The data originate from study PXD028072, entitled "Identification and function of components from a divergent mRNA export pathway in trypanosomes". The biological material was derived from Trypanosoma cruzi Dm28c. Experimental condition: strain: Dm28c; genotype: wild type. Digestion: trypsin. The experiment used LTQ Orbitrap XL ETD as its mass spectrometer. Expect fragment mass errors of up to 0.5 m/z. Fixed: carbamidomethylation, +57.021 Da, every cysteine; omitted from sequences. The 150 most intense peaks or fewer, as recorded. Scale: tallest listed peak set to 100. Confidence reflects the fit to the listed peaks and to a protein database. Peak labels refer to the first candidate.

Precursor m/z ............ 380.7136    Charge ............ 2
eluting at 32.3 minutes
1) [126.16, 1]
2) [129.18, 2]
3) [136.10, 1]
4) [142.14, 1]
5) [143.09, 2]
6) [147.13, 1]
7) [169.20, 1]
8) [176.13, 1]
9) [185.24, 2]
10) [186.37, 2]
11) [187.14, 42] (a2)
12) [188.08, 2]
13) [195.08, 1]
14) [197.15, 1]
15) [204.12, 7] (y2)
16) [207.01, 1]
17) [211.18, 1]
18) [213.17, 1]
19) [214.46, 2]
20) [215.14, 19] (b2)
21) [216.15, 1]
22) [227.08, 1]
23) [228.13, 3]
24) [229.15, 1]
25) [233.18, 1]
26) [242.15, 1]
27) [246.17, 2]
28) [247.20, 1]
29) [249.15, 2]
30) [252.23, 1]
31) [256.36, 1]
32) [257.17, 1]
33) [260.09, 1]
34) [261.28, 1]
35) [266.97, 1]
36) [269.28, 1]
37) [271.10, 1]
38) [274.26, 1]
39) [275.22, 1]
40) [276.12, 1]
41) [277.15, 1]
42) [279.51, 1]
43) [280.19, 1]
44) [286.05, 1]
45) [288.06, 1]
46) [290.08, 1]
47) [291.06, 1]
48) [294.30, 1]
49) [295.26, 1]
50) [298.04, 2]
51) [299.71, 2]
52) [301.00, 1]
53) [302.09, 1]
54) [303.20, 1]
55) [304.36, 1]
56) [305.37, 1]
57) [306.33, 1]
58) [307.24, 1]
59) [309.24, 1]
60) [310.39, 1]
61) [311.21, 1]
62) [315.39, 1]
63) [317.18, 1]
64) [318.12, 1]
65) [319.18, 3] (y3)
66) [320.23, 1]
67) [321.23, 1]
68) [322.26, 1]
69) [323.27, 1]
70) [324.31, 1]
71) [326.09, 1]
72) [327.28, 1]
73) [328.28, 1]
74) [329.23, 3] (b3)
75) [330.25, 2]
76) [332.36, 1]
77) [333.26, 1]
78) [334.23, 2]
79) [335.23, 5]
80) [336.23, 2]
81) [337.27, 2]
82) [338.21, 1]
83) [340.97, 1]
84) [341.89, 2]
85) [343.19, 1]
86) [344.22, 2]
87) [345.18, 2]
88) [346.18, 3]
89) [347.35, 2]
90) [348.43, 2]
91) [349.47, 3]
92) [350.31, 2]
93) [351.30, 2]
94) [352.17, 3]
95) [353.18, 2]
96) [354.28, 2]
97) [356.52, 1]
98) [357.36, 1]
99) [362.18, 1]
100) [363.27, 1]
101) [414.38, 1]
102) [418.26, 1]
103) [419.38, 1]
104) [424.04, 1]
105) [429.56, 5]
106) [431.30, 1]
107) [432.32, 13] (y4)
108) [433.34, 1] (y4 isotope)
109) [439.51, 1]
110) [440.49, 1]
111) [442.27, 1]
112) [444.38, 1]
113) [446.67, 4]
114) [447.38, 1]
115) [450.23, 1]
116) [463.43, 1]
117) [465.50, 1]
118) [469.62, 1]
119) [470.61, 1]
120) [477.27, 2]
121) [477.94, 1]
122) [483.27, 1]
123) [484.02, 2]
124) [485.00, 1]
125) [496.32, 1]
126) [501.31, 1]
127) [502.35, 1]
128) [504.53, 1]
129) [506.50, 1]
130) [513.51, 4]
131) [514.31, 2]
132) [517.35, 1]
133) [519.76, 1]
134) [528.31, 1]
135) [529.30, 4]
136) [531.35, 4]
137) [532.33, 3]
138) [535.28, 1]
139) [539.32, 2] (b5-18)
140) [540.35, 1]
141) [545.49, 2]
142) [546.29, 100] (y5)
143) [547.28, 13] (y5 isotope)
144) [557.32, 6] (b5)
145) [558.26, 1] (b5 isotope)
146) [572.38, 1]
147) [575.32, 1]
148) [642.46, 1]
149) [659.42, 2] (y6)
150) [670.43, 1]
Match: TLNLDGK 0.99
PTMs: none; Elemental formula: C32H57N9O12; Calculated mass: 759.4127 Da; Bonds covered: 5 of 6; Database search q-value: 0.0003